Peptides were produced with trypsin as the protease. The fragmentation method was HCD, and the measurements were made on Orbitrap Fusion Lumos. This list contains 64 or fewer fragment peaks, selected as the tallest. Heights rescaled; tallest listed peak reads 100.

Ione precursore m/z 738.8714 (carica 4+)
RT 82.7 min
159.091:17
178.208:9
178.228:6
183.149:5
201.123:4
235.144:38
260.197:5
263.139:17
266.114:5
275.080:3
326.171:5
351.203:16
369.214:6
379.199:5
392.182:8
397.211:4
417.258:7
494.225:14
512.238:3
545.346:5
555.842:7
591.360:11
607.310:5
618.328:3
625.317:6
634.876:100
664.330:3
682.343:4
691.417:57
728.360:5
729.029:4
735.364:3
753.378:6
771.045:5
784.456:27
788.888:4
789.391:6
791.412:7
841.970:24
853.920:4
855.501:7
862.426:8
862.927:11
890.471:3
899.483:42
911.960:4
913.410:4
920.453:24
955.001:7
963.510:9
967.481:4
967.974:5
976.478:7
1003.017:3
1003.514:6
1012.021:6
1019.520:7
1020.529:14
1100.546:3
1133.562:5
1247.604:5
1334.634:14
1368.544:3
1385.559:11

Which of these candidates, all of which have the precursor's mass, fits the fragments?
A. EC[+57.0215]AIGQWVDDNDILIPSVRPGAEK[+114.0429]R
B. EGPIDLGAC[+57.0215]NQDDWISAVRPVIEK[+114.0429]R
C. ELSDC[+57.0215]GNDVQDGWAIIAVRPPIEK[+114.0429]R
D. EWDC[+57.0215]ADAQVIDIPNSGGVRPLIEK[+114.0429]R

Answer: B
Ion matches (b and y): 1 for A, 19 for B, 1 for C and 2 for D.

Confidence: 99%
Annotated peaks:
634.88	y10++
691.42	y11++
899.48	y14++
784.46	y12++
841.97	y13++
159.09	W immonium
1020.53	y16++
494.23	b5-H2O+
591.36	y9++
1385.56	b13+
963.51	y15++
417.26	y2+
555.84	y8++
955.00	y15-NH3++
855.50	y6+
625.32	b6+
753.38	b8+
369.21	a4+
1012.02	y16-NH3++
326.17	internal PID
379.20	b4-H2O+
266.11	b3-H2O+
607.31	b6-H2O+
201.12	internal IS
682.34	b7+
913.41	b9+
397.21	b4+
664.33	b7-H2O+
1100.55	y17++
1368.54	b13-NH3+
735.36	b8-H2O+
512.24	b5+
275.08	internal C[+57.0215]N